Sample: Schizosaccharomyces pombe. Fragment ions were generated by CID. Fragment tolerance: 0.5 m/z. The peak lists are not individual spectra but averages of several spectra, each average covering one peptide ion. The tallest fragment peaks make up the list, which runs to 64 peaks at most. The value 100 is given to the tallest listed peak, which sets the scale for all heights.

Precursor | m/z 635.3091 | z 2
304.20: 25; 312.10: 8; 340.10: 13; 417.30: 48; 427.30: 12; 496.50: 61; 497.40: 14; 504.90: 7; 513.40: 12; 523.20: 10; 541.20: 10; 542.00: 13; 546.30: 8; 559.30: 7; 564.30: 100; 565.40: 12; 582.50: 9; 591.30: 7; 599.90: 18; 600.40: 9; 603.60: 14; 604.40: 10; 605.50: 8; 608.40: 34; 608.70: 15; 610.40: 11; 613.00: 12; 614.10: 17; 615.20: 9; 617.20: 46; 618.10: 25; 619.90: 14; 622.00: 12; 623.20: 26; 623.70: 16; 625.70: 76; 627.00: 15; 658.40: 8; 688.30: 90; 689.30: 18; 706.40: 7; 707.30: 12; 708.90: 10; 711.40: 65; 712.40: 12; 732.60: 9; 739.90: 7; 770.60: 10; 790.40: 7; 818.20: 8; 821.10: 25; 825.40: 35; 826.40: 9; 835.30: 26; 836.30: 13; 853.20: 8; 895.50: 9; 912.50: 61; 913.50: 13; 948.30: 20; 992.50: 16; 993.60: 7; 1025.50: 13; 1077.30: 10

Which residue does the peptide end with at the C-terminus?
R (arginine).

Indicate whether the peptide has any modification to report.
No modification to report.

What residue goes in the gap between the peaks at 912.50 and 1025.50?
The difference is 113.00, which corresponds to leucine or isoleucine (L/I), residue mass 113.08.

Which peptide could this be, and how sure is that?
EDISNFFLER - 99%

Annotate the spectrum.
304.20 y2
417.30 y3
564.30 y4
711.40 y5
825.40 y6
912.50 y7
1025.50 y8
513.40 y8 2+
559.30 b5
706.40 b6
546.30 y4-H2O
895.50 y7-NH3
340.10 b3-H2O
427.30 b4-H2O
541.20 b5-H2O
688.30 b6-H2O
835.30 b7-H2O
565.40 y4 13C
712.40 y5 13C
826.40 y6 13C
836.30 b7-H2O 13C
913.50 y7 13C

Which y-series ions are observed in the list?
y2, y3, y4, y5, y6, y7 and y8.

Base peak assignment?
The ion y4 accounts for m/z 564.30: the last 4 residues (FLER), charge 1+.